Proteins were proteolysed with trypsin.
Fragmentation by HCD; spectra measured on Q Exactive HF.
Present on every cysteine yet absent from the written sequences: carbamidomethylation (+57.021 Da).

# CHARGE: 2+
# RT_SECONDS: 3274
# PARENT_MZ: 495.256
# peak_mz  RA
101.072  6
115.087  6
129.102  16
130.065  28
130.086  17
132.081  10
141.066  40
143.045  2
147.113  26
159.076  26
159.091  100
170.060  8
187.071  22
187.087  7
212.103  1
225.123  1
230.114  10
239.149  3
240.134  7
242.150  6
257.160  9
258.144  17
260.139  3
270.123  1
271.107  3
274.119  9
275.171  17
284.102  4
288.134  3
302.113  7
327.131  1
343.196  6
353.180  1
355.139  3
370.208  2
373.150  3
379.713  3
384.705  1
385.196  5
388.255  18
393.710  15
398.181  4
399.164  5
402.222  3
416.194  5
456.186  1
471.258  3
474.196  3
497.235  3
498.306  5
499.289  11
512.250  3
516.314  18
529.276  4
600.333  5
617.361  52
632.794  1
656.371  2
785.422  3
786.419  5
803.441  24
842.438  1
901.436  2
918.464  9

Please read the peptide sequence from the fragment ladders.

The precursor at m/z 495.256 with charge 2+ has a neutral mass of 988.497 Da.

y ladder, read from the C-terminal end, beginning with water plus a proton (19.018):
y1 147.113: +128.095 = K
y2 275.171: +128.058 = Q
y3 388.255: +113.084 = L/I
y4 516.314: +128.059 = Q
y5 617.361: +101.047 = T
y6 803.441: +186.080 = W
y7 918.464: +115.023 = D
Delta (MH+ - last y): 71.04 = A

b ladder from the N-terminus, baseline proton = 1.007:
b 187.071: +186.064 = a mass that would fit W, or A + D, or E + G
b 373.150: +186.079 = W
b 474.196: +101.046 = T

The matching sequence is ADWTQLQK, which has a calculated mass of 988.498 Da. The steps do not tell L from I, so the letters chosen there are not shown by the ladders.

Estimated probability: 99%
Identified fragments:
  101.072 Imm-Q
  129.102 y(1)-H2O
  130.086 y(1)-NH3
  147.113 y(1)
  159.076 a(2)
  159.091 Imm-W
  187.071 b(2)
  212.103 TQ-H2O internal
  230.114 TQ internal
  242.150 QL internal
  257.160 y(2)-H2O
  258.144 y(2)-NH3
  260.139 WT-CO internal
  270.123 WT-H2O internal
  274.119 DW-CO internal
  275.171 y(2)
  288.134 WT internal
  302.113 DW internal
  343.196 TQL internal
  355.139 b(3)-H2O
  370.208 QLQ internal
  373.150 b(3)
  388.255 y(3)
  393.710 y(6)-NH3(2+)
  398.181 WTQ-H2O internal
  402.222 y(6)(2+)
  416.194 WTQ internal
  456.186 b(4)-H2O
  471.258 TQLQ internal
  474.196 b(4)
  498.306 y(4)-H2O
  499.289 y(4)-NH3
  516.314 y(4)
  529.276 WTQL internal
  600.333 y(5)-NH3
  617.361 y(5)
  785.422 y(6)-H2O
  786.419 y(6)-NH3
  803.441 y(6)
  901.436 y(7)-NH3
  918.464 y(7)